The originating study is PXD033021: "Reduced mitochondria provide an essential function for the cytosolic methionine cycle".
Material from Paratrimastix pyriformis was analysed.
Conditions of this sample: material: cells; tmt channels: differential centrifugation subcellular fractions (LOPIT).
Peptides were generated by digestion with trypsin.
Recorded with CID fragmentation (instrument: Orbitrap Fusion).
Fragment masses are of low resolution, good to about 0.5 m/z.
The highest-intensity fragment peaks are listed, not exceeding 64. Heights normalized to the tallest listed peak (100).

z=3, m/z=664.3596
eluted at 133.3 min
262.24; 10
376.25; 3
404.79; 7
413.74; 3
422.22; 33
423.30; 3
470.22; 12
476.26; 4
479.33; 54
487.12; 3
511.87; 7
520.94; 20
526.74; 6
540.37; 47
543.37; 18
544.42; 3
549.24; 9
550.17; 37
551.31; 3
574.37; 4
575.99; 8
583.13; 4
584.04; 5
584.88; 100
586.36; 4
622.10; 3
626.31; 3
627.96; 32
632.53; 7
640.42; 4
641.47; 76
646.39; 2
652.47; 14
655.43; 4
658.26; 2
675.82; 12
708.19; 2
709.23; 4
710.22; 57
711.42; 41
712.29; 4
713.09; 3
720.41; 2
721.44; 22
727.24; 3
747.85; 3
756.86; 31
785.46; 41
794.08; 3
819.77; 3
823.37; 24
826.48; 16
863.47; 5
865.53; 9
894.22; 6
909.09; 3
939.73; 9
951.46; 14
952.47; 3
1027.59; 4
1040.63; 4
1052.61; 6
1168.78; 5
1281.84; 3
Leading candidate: (tmt)-LTVPSVLTGALC(cam)AGC(cam)SR, firm
Mods: a TMT 6/10/11-plex tag on the N-terminus, carbamidomethylation on C12 and carbamidomethylation on C15
Formula: C81[13C]4H148N23[15N]O26S2
Calculated mass: 1990.0543 Da
Error: +1.4 ppm
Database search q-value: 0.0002
Source protein: Uncharacterized protein (PAPYR_10654, A0ABQ8U5H4)
Protein positions: 447-463
Species: Paratrimastix pyriformis
Neutral mass: 1990.057 Da
Fragment assignments: b10²⁺ (584.88) | b11²⁺ (641.47) | y6 (710.22) | y4 (479.33) | b9-H2O²⁺ (540.37) | b14²⁺ (785.46) | y5 (550.17) | y3 (422.22) | b13²⁺ (756.86) | y7 (823.37) | b12²⁺ (721.44) | b8²⁺ (520.94) | b3 (543.37) | b6 (826.48) | y9 (951.46) | y2 (262.24) | b15²⁺ (865.53) | b9²⁺ (549.24) | b7 (939.73) | b10-H2O²⁺ (575.99) | b8-H2O²⁺ (511.87) | y10²⁺ (526.74) | y10 (1052.61) | b10 (1168.78) | b4 (640.42) | b8 (1040.63) | y9²⁺ (476.26) | b3 isotope (544.42) | b16²⁺ (909.09) | b11 (1281.84) | y9 isotope (952.47) | y5 isotope (551.31) | y3 isotope (423.30)